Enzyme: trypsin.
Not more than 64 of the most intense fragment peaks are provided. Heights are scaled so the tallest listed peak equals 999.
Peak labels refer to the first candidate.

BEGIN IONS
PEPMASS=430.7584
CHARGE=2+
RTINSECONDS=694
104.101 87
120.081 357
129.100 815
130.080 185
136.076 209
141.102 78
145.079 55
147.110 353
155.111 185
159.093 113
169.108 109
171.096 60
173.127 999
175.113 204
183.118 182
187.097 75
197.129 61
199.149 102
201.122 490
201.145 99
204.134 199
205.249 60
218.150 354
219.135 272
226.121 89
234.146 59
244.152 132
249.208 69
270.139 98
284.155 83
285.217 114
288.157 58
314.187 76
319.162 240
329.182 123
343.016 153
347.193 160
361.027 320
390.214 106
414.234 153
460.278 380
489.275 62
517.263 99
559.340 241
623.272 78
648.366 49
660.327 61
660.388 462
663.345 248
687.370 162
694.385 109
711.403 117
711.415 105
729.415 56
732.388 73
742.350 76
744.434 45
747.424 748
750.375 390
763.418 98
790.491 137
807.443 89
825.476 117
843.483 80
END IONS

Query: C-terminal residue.
Lysine (K)

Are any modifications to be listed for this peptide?
No, nothing to report.

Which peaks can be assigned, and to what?
218.150 y2 +AK; 347.193 y3 +E; 460.278 y4 +L; 559.340 y5 +V; 660.388 y6 +T; 747.424 y7 +S; 201.122 b2 +LS; 329.182 y3-H2O; 729.415 y7-H2O; 284.155 b3-H2O; 173.127 a2; 288.157 internal STV

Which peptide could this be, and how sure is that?
LSTVLEAK (99%)

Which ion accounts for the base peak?
The ion at m/z 173.127 is a2, corresponding to the first 2 residues (LS), charge 1+, minus CO.

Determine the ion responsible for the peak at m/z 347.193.
m/z 347.193 is labelled y3, which refers to the last 3 residues (EAK), charge 1+.

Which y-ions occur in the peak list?
y2, y3, y4, y5, y6 and y7.

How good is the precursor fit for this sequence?
The calculated value is m/z 430.7580, and the resulting error is +0.9 ppm.